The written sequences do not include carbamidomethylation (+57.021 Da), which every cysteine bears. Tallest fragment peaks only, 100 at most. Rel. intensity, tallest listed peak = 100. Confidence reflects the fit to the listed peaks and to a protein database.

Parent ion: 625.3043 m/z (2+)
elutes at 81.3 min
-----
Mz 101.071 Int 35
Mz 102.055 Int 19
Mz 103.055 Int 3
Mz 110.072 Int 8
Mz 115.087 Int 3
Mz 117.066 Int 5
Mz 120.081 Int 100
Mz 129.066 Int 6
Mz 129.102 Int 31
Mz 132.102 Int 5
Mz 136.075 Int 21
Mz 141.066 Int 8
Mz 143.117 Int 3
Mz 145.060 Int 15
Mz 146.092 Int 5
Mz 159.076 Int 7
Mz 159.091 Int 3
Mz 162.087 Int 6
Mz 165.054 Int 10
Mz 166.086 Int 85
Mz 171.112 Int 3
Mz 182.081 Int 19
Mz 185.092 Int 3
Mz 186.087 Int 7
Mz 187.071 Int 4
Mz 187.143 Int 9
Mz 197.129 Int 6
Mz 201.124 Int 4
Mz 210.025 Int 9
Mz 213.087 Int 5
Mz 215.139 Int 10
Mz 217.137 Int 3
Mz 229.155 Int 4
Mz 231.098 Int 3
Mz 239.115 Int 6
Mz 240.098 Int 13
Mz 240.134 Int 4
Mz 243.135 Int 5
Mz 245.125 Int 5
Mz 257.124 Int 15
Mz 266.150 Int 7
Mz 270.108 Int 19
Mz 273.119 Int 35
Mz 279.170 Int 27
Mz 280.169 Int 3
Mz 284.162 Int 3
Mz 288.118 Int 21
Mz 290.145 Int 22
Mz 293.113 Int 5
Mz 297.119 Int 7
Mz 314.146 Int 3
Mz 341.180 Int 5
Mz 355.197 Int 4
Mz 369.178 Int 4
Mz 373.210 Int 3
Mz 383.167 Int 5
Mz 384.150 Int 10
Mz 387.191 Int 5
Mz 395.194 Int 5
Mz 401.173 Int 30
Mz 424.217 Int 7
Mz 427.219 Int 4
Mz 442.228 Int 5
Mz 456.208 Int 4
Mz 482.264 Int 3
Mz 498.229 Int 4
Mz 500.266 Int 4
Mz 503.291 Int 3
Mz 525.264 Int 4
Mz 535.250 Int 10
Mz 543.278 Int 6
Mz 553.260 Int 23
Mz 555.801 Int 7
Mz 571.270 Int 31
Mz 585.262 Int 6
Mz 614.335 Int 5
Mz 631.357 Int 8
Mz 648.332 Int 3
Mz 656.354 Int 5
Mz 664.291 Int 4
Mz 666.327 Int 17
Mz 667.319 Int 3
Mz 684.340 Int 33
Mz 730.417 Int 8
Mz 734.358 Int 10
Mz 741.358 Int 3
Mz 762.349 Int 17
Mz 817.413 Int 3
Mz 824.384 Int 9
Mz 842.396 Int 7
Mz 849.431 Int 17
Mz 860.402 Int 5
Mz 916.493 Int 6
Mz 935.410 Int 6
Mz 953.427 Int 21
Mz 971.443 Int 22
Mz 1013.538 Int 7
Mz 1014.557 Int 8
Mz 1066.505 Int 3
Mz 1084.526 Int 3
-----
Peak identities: Q immonium at 101.07, E immonium at 102.06, a2 at 117.07, F immonium at 120.08, internal GT-H2O at 141.07, b2 at 145.06, internal GT at 159.08, y1 at 166.09, internal PS at 185.09, internal GQ at 186.09, internal TE-H2O at 213.09, internal EI-CO at 215.14, internal TE at 231.10, internal EI at 243.14, a3 at 245.13, internal QQ at 257.12, internal PSV-H2O at 266.15, internal GTE-H2O at 270.11, b3 at 273.12, y2 at 279.17, internal PSV at 284.16, internal GTE at 288.12, internal GQQ at 314.15, internal PSVG at 341.18, b4-H2O at 383.17, b4-NH3 at 384.15, b4 at 401.17, internal PSVGT at 442.23, b5 at 498.23, internal PSVGTE at 571.27, b6 at 585.26, b8 at 741.36, b9-H2O at 824.38, b9 at 842.40, y8 at 849.43, b10-H2O at 953.43, b10 at 971.44, b11-H2O at 1066.51, b11 at 1084.53
Assignment: SGQQPSVGTEIF
ID confidence: 99%
Elemental formula: C54H84N14O20; Matched intensity: 57%; Bond coverage: 9 of 11; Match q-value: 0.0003; Taxon: Homo sapiens; Stretches of unproven order: S1-G2, V7-G8

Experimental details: Species of origin: Homo sapiens. The sample: material: prefrontal cortex, sarkosyl-insoluble filament extract; clinical group: FTLD-TDP type C; extract: sarkosyl-insoluble, chymotrypsin digest; fraction: 2. Digestion of the proteins employed chymotrypsin. Spectra were acquired by HCD fragmentation; the instrument was Q Exactive Plus.